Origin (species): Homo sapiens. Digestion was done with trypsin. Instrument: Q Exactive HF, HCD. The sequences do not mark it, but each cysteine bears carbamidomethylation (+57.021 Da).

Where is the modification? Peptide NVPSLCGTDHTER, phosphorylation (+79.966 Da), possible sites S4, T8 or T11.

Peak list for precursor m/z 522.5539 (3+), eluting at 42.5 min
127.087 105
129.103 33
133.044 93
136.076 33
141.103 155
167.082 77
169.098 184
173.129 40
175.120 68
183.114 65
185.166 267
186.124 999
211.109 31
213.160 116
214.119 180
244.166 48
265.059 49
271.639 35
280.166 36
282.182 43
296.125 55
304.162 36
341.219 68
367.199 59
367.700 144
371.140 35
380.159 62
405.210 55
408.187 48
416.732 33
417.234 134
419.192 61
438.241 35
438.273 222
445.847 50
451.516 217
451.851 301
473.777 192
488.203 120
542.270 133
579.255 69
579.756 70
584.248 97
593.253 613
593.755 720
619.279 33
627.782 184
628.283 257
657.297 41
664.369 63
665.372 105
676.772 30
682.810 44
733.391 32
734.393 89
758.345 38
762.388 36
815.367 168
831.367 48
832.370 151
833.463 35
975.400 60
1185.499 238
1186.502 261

The ions y8++ at 488.203, y7+ at 815.367 and y8+ at 975.400 fit S4 and not T8. Localization to S4 is in line with y8++ at 488.203, y4+ at 542.270 and y7+ at 815.367; localization to T11 is not. The answer is S4, corresponding to NVPS(ph)LCGTDHTER.

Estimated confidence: 99%
Fragment matches: 186.124 is a2+, 451.851 is y11+++ isotope, 628.283 is y11-H3PO4++ isotope, 451.516 is y11+++, 627.782 is y11-H3PO4++, 214.119 is b2+, 815.367 is y7+, 542.270 is y4+, 488.203 is y8++, 133.044 is Imm-C(cam), 579.756 is y10-H3PO4++ isotope, 579.255 is y10-H3PO4++, 175.120 is y1+, 975.400 is y8+, 405.210 is y3+, 408.187 is y7++, 657.297 is y5+, 758.345 is y6+, 304.162 is y2+, 271.639 is y4++, 676.772 is y11++